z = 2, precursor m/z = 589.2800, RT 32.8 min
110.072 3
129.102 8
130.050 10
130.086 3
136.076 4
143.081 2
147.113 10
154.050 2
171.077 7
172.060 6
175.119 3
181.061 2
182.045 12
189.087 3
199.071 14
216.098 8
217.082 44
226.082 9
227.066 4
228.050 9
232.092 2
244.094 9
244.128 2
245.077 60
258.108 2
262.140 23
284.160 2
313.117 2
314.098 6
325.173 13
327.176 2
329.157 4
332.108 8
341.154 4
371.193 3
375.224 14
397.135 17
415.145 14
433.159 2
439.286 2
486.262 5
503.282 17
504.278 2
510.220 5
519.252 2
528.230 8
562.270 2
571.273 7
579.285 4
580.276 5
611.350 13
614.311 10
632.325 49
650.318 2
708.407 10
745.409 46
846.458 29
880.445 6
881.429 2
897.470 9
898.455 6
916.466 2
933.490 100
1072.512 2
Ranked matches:
* N[Deamidated]ESTIEQIDK	fairly high, 90%
Modified residues: deamidation on N1; Mass error: -4.7 ppm; Share of listed intensity explained: 70%; Backbone bonds with an ion: 8 of 9; Species: Homo sapiens
Matched peaks:
110.072 3 ?
129.102 8 y1-H2O
130.050 10 ?
130.086 3 y1-NH3
136.076 4 ?
143.081 2 ?
147.113 10 y1
154.050 2 ?
171.077 7 internal ST-H2O
172.060 6 ?
175.119 3 ?
181.061 2 ?
182.045 12 ?
189.087 3 internal ST
199.071 14 ?
216.098 8 ?
217.082 44 a2
226.082 9 ?
227.066 4 b2-H2O
228.050 9 b2-NH3
232.092 2 ?
244.094 9 ?
244.128 2 y2-H2O
245.077 60 b2
258.108 2 internal EQ
262.140 23 y2
284.160 2 ?
313.117 2 ?
314.098 6 b3-H2O
325.173 13 ?
327.176 2 ?
329.157 4 ?
332.108 8 b3
341.154 4 ?
371.193 3 internal IEQ
375.224 14 y3
397.135 17 ?
415.145 14 b4-H2O
433.159 2 b4
439.286 2 ?
486.262 5 ?
503.282 17 y4
504.278 2 ?
510.220 5 ?
519.252 2 ?
528.230 8 b5-H2O
562.270 2 ?
571.273 7 ?
579.285 4 ?
580.276 5 precursor-H2O²⁺
611.350 13 ?
614.311 10 y5-H2O
632.325 49 y5
650.318 2 ?
708.407 10 ?
745.409 46 y6
846.458 29 y7
880.445 6 ?
881.429 2 ?
897.470 9 ?
898.455 6 ?
916.466 2 y8-NH3
933.490 100 y8
1072.512 2 ?

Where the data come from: The analysed material came from Homo sapiens. Digestion of the proteins employed trypsin. Fragmented by HCD.